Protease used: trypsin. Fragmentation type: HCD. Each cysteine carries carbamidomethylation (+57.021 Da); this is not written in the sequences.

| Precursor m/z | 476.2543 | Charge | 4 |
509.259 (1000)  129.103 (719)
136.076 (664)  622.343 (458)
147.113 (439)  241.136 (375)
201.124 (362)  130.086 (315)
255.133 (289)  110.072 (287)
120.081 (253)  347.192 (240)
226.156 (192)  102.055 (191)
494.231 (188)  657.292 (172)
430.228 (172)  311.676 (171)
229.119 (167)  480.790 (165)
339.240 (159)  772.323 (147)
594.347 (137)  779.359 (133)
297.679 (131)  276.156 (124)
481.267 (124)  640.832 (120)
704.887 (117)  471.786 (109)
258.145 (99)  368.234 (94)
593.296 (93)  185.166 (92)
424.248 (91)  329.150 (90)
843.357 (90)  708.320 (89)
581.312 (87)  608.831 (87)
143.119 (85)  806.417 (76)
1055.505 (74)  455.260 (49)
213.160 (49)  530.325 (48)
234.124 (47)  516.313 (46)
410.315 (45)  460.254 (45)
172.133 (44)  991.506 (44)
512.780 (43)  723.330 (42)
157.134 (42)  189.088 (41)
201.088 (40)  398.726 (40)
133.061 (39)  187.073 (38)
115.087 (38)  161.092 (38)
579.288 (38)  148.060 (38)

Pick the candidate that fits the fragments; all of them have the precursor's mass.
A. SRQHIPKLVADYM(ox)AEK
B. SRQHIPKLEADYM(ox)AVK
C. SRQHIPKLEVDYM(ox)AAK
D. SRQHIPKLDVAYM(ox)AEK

A, sequence SRQHIPKLVADYM(ox)AEK. Ion types: b and y; matched: 18 for A, 9 for B, 9 for C and 15 for D.

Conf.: near certain
Explained peaks:
147.11 → y_1+
276.16 → y_2+
347.19 → y_3+
494.23 → y_4+
657.29 → y_5+
329.15 → y_5++
772.32 → y_6+
843.36 → y_7+
1055.51 → y_9+
640.83 → y_11++
509.26 → b_4+
255.13 → b_4++
622.34 → b_5+
311.68 → b_5++
424.25 → b_7++
480.79 → b_8++
530.33 → b_9++
704.89 → b_12++
129.10 → y_1-H2O+
130.09 → y_1-NH3+
258.15 → y_2-H2O+
430.23 → y_4-CH4SO+
593.30 → y_5-CH4SO+
708.32 → y_6-CH4SO+
779.36 → y_7-CH4SO+
991.51 → y_9-CH4SO+
608.83 → y_11-CH4SO++
471.79 → b_8-H2O++
481.27 → a_4+
594.35 → a_5+
460.25 → precursor-CH4SO++++
185.17 → internal LV-CO
187.07 → internal AD
201.09 → internal AE
213.16 → internal LV
226.16 → internal PK
339.24 → internal IPK
102.06 → Imm-E
110.07 → Imm-H
136.08 → Imm-Y